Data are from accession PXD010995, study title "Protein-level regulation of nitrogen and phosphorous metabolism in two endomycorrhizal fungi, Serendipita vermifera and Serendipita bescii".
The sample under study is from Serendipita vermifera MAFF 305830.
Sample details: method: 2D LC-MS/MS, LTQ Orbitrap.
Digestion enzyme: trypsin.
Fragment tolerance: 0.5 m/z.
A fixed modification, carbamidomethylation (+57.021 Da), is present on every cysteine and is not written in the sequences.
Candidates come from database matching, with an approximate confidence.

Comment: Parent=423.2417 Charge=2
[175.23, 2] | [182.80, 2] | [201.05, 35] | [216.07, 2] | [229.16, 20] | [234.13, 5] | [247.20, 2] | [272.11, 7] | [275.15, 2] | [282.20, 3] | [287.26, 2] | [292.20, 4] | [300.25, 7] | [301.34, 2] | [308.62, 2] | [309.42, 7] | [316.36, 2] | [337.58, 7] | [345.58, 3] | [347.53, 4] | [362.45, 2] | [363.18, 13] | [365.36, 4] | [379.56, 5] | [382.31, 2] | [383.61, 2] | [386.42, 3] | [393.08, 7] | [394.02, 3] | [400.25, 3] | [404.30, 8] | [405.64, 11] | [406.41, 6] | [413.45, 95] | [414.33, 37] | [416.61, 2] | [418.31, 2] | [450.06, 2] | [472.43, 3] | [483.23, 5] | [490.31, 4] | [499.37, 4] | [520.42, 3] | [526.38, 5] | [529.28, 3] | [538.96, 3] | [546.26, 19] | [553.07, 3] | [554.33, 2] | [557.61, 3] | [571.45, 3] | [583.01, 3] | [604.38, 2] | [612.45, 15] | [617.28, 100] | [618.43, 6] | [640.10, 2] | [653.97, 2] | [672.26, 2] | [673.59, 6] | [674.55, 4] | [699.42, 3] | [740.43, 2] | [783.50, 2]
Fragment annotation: 234.13 y2 +SK, 546.26 y5 +QAI, 617.28 y6 +A, 229.16 b2 +DL, 300.25 b3 +A, 499.37 b5 +QA, 612.45 b6 +I, 699.42 b7 +S, 529.28 y5-NH3, 282.20 b3-H2O, 201.05 a2, 272.11 a3, 618.43 y6 iso1
Call: DLAQAISK
Certainty: 0.99
Mods: none
Calculated mass: 844.4654 Da
Intensity explained: 42%
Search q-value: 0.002
Source protein: Malate dehydrogenase (M408DRAFT_333473, A0A0C2W4H8)
Position in protein: 120-127
Protein's organism: Serendipita vermifera
Order taken from the database: D1-L2, Q4-A5